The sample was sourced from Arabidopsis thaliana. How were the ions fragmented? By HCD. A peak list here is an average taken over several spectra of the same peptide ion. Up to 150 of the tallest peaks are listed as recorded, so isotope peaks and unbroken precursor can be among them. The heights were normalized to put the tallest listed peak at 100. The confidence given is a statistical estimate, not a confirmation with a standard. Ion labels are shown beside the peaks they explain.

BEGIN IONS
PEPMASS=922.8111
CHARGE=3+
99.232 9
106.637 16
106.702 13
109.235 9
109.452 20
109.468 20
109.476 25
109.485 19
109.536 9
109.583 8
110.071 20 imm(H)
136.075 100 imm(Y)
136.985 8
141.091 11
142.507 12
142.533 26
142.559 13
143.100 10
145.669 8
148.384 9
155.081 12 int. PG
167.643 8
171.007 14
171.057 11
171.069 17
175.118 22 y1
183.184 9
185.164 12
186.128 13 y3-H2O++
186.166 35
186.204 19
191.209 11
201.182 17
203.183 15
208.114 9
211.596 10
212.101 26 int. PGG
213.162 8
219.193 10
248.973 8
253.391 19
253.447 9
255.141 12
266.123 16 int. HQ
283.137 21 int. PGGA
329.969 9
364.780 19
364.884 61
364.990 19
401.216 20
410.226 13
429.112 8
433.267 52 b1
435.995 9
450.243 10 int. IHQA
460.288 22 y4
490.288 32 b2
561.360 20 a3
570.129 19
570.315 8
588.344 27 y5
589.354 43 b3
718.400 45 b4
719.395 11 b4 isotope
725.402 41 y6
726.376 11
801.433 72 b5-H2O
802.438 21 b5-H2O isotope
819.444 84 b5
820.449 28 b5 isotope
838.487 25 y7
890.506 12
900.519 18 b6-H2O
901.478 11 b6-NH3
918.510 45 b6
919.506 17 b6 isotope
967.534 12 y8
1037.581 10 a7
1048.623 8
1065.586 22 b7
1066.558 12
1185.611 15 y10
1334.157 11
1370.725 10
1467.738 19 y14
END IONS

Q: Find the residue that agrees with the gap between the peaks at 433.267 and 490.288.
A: Taking the difference yields 57.021, in agreement with glycine (G), residue mass 57.021.

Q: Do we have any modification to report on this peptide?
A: Yes. To report: an iTRAQ 8-plex tag on the N-terminus.

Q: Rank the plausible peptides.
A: [iTRAQ8plex]-QGVETVFAYPGGASMEIHQALTR, probability 99%

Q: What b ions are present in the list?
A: b1, b2, b3, b4, b5, b6 and b7.